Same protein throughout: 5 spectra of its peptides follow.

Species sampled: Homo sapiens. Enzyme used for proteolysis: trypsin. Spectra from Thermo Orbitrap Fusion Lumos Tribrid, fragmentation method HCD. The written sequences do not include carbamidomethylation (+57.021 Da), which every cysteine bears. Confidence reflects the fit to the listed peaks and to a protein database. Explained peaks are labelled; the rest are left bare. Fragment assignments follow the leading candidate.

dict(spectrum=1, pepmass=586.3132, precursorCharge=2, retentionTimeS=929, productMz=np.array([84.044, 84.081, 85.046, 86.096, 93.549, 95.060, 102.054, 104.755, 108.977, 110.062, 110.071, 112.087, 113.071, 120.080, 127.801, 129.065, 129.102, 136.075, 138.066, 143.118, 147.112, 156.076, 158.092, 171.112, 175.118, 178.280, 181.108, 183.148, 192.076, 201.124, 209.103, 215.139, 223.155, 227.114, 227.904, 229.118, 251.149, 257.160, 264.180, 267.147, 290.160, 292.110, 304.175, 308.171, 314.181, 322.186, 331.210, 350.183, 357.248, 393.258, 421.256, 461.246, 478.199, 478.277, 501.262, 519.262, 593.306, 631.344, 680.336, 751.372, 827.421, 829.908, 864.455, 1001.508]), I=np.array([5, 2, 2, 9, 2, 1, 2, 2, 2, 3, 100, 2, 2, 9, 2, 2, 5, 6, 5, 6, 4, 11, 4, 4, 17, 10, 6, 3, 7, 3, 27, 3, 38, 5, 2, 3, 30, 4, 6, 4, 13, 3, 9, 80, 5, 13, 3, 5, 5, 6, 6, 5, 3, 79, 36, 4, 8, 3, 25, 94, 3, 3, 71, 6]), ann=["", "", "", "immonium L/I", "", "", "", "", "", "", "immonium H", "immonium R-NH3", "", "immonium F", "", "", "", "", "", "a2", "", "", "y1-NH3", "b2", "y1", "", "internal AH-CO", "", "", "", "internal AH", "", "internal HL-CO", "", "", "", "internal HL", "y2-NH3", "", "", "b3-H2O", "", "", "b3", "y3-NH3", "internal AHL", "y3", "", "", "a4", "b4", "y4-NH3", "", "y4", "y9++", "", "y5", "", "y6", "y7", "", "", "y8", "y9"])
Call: VAHLASDFGVR
Confidence in the match: 99%
Lower-ranked matches: none

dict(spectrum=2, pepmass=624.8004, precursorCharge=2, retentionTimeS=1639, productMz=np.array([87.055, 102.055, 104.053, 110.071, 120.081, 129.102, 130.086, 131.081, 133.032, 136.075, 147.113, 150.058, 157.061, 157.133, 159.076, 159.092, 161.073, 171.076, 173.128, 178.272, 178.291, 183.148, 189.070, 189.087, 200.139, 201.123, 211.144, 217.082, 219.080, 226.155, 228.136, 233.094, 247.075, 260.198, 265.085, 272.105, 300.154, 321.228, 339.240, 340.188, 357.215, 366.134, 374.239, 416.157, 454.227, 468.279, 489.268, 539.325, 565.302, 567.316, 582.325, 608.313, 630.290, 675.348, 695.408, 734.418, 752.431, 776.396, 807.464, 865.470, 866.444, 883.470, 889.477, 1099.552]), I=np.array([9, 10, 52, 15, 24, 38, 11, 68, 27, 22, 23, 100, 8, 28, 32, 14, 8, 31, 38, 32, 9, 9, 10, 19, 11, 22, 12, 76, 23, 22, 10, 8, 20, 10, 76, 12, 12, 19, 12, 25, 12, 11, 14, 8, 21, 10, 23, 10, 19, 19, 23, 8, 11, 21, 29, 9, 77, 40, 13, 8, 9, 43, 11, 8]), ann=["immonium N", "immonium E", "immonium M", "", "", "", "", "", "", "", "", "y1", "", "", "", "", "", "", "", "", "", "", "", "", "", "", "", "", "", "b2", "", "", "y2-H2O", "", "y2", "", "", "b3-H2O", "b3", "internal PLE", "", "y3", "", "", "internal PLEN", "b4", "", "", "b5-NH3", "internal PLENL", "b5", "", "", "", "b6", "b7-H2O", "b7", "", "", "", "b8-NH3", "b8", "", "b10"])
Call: KPLENLGMTDM
Confidence in the match: 99%
Lower-ranked matches: none

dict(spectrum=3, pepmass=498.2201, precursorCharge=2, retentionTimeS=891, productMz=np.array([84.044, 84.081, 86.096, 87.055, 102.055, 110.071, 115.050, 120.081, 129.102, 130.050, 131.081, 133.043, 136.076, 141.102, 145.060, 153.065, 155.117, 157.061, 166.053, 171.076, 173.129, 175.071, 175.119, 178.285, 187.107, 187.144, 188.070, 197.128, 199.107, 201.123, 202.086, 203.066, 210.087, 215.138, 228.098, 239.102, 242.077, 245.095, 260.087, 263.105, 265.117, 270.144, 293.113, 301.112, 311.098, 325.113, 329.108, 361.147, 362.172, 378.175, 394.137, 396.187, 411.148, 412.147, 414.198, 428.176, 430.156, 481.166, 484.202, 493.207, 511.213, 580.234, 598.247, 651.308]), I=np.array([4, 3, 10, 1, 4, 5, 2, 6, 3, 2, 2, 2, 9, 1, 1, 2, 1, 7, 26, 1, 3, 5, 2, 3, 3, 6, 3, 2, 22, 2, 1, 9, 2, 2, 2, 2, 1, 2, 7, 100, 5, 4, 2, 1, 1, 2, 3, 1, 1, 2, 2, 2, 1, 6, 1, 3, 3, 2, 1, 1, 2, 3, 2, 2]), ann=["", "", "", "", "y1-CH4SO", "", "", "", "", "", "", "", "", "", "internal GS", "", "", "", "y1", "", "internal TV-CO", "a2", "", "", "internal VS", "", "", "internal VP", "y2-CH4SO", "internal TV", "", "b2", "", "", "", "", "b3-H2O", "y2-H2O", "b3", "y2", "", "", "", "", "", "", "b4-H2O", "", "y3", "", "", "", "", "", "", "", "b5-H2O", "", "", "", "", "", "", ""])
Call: SDGSTVSVPM(+15.99)
Confidence in the match: 98%
Lower-ranked matches: none

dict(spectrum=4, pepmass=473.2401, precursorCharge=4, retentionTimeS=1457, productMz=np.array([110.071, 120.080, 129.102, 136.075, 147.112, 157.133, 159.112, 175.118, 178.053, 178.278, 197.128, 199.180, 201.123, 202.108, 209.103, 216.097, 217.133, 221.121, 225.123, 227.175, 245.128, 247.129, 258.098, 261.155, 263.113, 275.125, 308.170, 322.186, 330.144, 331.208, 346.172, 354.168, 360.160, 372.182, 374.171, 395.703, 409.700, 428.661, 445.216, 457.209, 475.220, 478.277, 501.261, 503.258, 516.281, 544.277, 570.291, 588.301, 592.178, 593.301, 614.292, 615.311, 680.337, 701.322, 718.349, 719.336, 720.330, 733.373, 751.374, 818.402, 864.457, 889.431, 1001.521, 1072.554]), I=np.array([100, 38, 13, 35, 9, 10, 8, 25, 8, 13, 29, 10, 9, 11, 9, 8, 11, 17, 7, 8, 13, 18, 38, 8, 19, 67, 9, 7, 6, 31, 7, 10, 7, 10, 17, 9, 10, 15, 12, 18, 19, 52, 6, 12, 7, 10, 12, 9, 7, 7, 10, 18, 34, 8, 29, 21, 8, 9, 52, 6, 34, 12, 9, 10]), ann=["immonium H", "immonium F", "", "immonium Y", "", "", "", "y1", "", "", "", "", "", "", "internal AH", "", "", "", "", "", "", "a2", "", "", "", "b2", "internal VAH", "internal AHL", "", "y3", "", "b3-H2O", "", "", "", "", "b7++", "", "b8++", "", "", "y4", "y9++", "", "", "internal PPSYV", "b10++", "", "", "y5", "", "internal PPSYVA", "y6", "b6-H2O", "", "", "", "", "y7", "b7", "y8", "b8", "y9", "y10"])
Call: HHPPSYVAHLASDFGVR
Confidence in the match: 99%
Lower-ranked matches: none

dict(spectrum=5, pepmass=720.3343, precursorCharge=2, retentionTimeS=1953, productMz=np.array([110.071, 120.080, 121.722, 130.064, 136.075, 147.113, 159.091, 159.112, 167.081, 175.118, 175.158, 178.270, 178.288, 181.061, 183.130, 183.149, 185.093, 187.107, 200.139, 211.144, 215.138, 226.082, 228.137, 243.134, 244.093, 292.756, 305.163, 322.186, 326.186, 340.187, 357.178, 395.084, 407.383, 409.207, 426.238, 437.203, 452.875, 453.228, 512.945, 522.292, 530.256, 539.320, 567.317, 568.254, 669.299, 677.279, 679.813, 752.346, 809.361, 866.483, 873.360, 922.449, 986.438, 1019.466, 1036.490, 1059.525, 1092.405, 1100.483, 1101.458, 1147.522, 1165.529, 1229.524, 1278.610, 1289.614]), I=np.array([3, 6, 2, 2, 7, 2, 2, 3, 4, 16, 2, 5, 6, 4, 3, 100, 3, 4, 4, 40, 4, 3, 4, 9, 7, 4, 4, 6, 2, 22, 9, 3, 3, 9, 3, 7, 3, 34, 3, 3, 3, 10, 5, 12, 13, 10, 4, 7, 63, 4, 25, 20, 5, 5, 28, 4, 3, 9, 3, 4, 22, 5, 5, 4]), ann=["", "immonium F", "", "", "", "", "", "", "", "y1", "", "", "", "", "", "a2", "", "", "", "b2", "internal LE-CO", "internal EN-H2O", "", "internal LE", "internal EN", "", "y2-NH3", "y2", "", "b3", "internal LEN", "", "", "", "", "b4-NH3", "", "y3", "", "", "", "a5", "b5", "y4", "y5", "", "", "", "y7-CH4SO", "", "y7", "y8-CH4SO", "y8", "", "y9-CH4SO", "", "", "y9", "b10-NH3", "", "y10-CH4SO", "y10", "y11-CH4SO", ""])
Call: PLENLGM(+15.99)TDMFR
Confidence in the match: 99%
Lower-ranked matches: none

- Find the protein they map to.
  Plasminogen activator inhibitor 1 (SERPINE1, P05121).

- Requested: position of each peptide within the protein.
  HHPPSYVAHLASDFGVR (25-41), VAHLASDFGVR (31-41), SDGSTVSVPM (215-224), KPLENLGMTDM (311-321), PLENLGMTDMFR (312-323).

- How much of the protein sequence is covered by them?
  40 of 402 residues (10%).